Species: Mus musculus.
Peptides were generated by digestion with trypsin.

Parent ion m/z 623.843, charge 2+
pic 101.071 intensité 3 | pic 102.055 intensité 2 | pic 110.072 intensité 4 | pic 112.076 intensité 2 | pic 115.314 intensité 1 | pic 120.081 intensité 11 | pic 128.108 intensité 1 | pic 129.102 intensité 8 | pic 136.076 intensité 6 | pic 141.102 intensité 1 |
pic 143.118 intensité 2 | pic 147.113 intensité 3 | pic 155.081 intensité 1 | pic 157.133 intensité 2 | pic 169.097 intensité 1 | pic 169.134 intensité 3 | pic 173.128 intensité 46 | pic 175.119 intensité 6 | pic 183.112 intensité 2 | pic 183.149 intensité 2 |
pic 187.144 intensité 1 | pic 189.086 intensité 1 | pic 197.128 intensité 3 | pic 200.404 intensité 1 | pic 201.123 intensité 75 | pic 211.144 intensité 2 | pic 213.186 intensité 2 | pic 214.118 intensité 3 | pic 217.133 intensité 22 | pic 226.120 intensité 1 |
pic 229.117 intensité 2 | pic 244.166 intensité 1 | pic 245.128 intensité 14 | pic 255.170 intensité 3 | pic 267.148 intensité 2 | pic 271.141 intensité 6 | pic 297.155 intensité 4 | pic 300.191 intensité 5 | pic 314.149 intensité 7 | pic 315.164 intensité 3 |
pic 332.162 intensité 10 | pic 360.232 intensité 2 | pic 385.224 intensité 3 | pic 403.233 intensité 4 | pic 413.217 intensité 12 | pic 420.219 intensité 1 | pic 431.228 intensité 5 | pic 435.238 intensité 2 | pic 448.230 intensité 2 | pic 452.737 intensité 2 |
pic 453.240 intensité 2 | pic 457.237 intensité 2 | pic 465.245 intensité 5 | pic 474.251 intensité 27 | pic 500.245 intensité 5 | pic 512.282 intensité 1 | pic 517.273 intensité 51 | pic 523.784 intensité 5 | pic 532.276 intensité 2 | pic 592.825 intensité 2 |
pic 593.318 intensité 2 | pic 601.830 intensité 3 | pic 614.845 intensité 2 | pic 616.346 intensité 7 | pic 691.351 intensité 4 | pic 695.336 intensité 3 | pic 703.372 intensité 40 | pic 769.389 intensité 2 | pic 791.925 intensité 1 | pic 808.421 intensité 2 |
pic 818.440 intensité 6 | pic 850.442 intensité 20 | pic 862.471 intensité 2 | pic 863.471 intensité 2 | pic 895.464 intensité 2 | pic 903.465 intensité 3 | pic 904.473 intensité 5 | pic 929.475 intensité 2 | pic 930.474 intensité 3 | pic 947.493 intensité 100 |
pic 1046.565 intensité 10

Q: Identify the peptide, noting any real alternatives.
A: TVVPFSVPGTSR
Posterior probability: 99%

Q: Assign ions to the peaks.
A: 120.081 -> F immonium; 155.081 -> internal PG; 169.134 -> internal VP-CO; 173.128 -> a(2); 175.119 -> y(1); 183.112 -> b(2)-H2O; 189.086 -> internal TS; 197.128 -> internal VP; 201.123 -> b(2); 245.128 -> y(2)-NH3; 300.191 -> b(3); 314.149 -> internal PFS-H2O; 332.162 -> internal PFS; 420.219 -> y(4); 431.228 -> internal VPFS; 465.245 -> y(9)-H2O++; 474.251 -> y(9)++; 500.245 -> y(5)-NH3; 517.273 -> y(5); 523.784 -> y(10)++; 616.346 -> y(6); 703.372 -> y(7); 850.442 -> y(8); 929.475 -> y(9)-H2O; 930.474 -> y(9)-NH3; 947.493 -> y(9); 1046.565 -> y(10)

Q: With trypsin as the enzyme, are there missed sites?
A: Missed sites: 0.

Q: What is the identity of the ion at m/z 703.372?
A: m/z 703.372 represents y(7), namely the last 7 residues (SVPGTSR), charge 1+.

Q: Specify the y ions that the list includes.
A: y1, y4, y5, y6, y7, y8, y9 and y10.